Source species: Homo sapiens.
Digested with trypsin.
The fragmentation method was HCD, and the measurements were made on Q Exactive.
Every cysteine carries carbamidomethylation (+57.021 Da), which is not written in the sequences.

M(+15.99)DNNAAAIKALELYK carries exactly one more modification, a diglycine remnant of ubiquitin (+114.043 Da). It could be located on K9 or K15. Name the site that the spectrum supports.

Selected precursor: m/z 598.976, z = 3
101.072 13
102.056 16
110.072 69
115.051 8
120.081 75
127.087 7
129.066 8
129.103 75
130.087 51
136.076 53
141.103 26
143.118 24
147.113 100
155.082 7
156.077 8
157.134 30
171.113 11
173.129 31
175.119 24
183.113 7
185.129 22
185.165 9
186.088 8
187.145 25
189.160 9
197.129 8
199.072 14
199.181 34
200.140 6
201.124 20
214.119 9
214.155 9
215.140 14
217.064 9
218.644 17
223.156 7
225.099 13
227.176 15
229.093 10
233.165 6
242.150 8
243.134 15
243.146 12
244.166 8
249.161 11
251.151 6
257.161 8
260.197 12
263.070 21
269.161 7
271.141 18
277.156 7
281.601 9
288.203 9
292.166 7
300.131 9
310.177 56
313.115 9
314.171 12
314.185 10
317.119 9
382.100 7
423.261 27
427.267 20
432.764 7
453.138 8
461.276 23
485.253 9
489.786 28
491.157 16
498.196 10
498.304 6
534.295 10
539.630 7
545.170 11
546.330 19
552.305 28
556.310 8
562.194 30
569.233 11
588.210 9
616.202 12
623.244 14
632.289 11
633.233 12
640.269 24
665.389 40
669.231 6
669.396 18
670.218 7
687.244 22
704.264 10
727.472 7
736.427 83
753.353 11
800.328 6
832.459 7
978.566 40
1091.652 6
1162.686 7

The site is K9: M(+15.99)DNNAAAIK(+114.04)ALELYK. There is a fit between y1 at 147.113, y2 at 310.177 and y6 at 736.427 and K9, and none between y1 at 147.113, y2 at 310.177 and y6 at 736.427 and K15.

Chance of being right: 99%
Ions assigned: 102.056 -> imm. E | 129.103 -> y1-H2O | 130.087 -> y1-NH3 | 136.076 -> imm. Y | 147.113 -> y1 | 199.072 -> b2-CH4SO | 214.119 -> internal AAA | 263.070 -> b2 | 292.166 -> y2-H2O | 300.131 -> internal NNA | 310.177 -> y2 | 313.115 -> b3-CH4SO | 314.171 -> internal ALE | 423.261 -> y3 | 427.267 -> internal AIK(+114.04) | 489.786 -> y7++ | 491.157 -> b4 | 498.196 -> b5-CH4SO | 498.304 -> internal AAIK(+114.04) | 534.295 -> y4-H2O | 545.170 -> b5-NH3 | 546.330 -> y8++ | 552.305 -> y4 | 556.310 -> internal K(+114.04)ALE | 562.194 -> b5 | 569.233 -> b6-CH4SO | 616.202 -> b6-NH3 | 633.233 -> b6 | 640.269 -> b7-CH4SO | 665.389 -> y5 | 687.244 -> b7-NH3 | 704.264 -> b7 | 736.427 -> y6 | 753.353 -> b8-CH4SO | 800.328 -> b8-NH3 | 978.566 -> y7 | 1091.652 -> y8 | 1162.686 -> y9